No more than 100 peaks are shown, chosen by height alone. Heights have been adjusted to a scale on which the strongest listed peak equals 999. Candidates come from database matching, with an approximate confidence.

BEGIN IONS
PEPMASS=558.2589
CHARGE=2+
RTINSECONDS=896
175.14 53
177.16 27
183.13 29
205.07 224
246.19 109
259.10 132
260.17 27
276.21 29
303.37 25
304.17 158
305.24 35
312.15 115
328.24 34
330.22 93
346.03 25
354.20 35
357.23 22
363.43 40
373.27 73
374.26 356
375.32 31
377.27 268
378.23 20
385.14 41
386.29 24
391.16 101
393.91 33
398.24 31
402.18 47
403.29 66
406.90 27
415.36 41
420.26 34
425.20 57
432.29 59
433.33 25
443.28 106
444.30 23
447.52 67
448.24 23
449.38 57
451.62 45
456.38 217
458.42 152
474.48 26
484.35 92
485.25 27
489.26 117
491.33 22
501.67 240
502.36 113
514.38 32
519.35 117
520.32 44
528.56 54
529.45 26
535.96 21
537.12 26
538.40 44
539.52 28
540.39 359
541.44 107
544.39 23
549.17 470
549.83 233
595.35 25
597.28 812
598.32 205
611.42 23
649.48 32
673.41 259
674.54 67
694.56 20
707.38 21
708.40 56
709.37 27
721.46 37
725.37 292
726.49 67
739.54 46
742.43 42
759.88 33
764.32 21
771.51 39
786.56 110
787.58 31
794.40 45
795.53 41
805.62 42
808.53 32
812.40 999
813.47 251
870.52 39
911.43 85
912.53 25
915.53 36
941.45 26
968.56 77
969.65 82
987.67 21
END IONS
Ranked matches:
* FGVSQGYSDR (99%)
PTMs: none
Error: -1.0 ppm
Cleavages seen: 8 of 9
Precursor neutral mass: 1114.503 Da
Order not shown by the fragments: S8-D9
Matched peaks:
175.14  y1
177.16  a2
205.07  b2
276.21  a3
304.17  b3
373.27  b4-H2O
377.27  y3
378.23  y3 iso1
391.16  b4
456.38  y8^2
502.36  b5-NH3
519.35  b5
520.32  b5 iso1
540.39  y4
541.44  y4 iso1
549.17  precursor-H2O^2
597.28  y5
598.32  y5 iso1
707.38  y6-H2O
721.46  b7-H2O
725.37  y6
726.49  y6 iso1
794.40  y7-H2O
812.40  y7
813.47  y7 iso1
911.43  y8
912.53  y8 iso1
941.45  b9
968.56  y9

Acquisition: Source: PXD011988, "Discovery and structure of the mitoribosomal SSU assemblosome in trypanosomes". Biological source: Trypanosoma brucei brucei TREU927. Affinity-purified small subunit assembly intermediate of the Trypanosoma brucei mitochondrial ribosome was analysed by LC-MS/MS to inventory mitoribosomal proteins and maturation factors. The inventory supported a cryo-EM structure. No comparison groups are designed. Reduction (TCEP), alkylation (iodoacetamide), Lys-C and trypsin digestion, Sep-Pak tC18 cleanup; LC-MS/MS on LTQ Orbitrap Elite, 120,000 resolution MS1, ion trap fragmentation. The sample: strain: TREU927; material: affinity-purified mitoribosomal small subunit assembly intermediate. Proteolytic enzyme: trypsin. Acquisition instrument: LTQ Orbitrap Elite. Low-resolution MS/MS; allow 0.5 m/z on fragment masses.